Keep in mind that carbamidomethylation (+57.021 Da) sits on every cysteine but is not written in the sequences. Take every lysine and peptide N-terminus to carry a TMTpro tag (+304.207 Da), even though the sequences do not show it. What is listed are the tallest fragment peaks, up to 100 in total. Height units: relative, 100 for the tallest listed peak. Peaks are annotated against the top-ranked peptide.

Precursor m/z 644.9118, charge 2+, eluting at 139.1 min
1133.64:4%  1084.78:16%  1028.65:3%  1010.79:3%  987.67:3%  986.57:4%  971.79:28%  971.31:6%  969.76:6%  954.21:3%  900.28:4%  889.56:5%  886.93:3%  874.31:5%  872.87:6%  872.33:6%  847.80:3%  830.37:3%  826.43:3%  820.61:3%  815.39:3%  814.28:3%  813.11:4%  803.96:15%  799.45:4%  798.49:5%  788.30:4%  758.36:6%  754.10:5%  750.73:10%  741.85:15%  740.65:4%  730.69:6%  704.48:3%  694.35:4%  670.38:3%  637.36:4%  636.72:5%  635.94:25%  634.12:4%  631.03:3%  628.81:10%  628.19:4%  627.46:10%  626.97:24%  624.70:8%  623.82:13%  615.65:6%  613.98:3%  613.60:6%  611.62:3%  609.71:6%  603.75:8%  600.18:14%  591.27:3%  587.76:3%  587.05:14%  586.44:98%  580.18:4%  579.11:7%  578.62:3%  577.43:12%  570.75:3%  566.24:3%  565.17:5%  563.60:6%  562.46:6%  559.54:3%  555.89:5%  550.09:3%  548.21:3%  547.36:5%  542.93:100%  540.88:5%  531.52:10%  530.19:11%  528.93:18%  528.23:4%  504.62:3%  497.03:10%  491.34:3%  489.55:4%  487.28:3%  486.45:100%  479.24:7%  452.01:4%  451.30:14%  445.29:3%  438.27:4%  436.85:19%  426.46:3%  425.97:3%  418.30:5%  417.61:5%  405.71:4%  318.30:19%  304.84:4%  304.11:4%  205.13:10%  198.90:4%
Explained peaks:
ion	m/z
y2 +SV	205.13
y3 +L	318.30
b1 +L	418.30
b2 +I	531.52
b6	971.79
b7 +L	1084.78
b3-H2O or y6-NH3	627.46
prec-H2O++	635.94
Candidate peptides:
- LININVLSV: 0.80
- anything else: 0.20
Observed mass: 1287.809 Da

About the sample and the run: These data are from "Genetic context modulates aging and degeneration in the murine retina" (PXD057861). The sample comes from Mus musculus. enzyme=trypsin. Instrument and fragmentation method: Orbitrap Eclipse, CID. MS2 resolution: low (0.5 m/z tolerance).